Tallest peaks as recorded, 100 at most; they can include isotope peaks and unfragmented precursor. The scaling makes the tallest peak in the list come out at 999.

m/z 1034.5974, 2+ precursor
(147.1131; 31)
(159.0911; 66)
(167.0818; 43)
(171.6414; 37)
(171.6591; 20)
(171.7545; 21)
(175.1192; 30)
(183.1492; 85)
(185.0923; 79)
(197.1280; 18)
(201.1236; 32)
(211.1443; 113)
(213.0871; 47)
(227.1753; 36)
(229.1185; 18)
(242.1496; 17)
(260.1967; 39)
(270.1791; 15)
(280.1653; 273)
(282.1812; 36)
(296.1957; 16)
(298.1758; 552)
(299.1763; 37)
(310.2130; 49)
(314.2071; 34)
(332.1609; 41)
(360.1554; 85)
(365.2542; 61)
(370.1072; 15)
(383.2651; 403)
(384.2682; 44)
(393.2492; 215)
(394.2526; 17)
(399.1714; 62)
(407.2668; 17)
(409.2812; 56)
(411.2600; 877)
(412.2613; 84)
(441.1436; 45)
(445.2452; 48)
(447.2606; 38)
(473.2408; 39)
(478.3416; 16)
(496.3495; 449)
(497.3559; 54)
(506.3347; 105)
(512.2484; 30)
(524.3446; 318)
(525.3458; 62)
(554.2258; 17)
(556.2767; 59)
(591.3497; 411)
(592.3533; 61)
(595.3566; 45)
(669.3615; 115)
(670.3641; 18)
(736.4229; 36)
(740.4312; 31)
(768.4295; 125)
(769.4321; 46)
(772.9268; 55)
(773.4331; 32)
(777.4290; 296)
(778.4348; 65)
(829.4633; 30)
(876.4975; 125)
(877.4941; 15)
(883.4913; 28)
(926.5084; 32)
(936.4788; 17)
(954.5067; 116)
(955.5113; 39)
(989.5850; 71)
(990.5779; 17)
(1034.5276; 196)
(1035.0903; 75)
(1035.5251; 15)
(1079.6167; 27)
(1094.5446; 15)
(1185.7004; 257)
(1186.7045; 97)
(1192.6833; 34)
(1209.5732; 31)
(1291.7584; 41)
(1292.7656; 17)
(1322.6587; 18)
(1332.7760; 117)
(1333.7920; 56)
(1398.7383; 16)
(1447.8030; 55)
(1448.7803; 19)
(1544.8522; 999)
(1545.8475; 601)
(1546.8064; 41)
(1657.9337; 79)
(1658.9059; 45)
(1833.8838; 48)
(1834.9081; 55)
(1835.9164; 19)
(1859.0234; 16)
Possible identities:
1. LPSLLPDFPVIVWPSFLK (firm, 99%)
Mods: none; Elemental formula: C105H158N20O23; Calculated monoisotopic mass: 2067.1809 Da; Mass error: -0.3 ppm; Share of listed intensity explained: 84%; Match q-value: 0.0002; Protein's organism: Psylliodes chrysocephalus; Measured neutral mass: 2067.180 Da
Peaks accounted for: 147.1131 y1, 159.0911 imm. W, 167.0818 internal PS-H2O, 183.1492 a2, 185.0923 internal PS, 197.1280 internal PV, 201.1236 internal SL, 211.1443 b2, 213.0871 internal PD, 227.1753 internal LL, 260.1967 y2, 270.1791 a3, 280.1653 b3-H2O, 296.1957 internal SLL-H2O, 298.1758 b3, 299.1763 b3+i, 310.2130 internal PVI, 314.2071 internal SLL, 332.1609 internal PSF, 360.1554 internal PDF, 383.2651 a4, 384.2682 a4+i, 393.2492 b4-H2O, 394.2526 b4-H2O+i, 407.2668 y3, 409.2812 internal PVIV, 411.2600 b4, 412.2613 b4+i, 445.2452 internal PSFL, 473.2408 internal LPDF, 496.3495 a5, 497.3559 a5+i, 506.3347 b5-H2O, 524.3446 b5, 525.3458 b5+i, 556.2767 internal PDFPV, 591.3497 y5, 592.3533 y5+i, 595.3566 internal PVIVW, 669.3615 internal PDFPVI, 670.3641 internal PDFPVI+i, 736.4229 b7, 772.9268 y13²⁺, 773.4331 y13²⁺+i, 777.4290 y6, 778.4348 y6+i, 829.4633 y14²⁺, 876.4975 y7, 877.4941 y7+i, 883.4913 b8, 989.5850 y8, 1079.6167 b10, 1185.7004 y10, 1186.7045 y10+i, 1291.7584 b12, 1292.7656 b12+i, 1332.7760 y11, 1447.8030 y12, 1544.8522 y13, 1545.8475 y13+i, 1657.9337 y14

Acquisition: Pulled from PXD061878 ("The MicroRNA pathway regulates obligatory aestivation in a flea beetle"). The sample under study is from Psylliodes chrysocephalus. Recorded for this sample: material: whole body, adult females (pool of 4). The proteins had been digested by trypsin. Instrument: Q Exactive, HCD.